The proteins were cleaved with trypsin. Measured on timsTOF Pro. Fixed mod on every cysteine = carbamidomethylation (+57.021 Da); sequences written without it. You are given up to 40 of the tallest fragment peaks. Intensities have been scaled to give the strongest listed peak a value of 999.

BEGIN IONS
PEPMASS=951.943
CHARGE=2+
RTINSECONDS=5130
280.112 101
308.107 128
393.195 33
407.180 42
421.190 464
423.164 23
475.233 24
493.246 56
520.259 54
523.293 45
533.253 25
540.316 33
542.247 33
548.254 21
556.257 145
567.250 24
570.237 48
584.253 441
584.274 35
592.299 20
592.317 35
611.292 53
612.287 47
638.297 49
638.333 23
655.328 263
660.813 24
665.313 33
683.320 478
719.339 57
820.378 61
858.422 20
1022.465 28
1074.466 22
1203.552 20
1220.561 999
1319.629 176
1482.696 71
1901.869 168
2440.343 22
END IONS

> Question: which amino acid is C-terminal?
Lysine, symbol K.

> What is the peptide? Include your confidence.
CFLYVPTAMTWADAEK
Confidence: 99%

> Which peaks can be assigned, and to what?
280.112: a2, 308.107: b2, 393.195: a3, 421.190: b3, 523.293: int(FLYV), 533.253: y5, 556.257: a4, 584.253: b4, 655.328: a5, 665.313: b5-H2O, 683.320: b5, 719.339: y6, 820.378: y7, 1022.465: y9, 1203.552: y11-NH3, 1220.561: y11, 1319.629: y12, 1482.696: y13

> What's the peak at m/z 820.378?
Identity of m/z 820.378: y7 - the last 7 residues (TWADAEK), charge 1+.

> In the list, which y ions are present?
y5, y6, y7, y9, y11, y12 and y13.

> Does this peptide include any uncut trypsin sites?
It has none.

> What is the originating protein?
C-type lectin domain-containing protein (LOC116053087, A0A8C9WW72, Sander lucioperca), residues 117 to 132.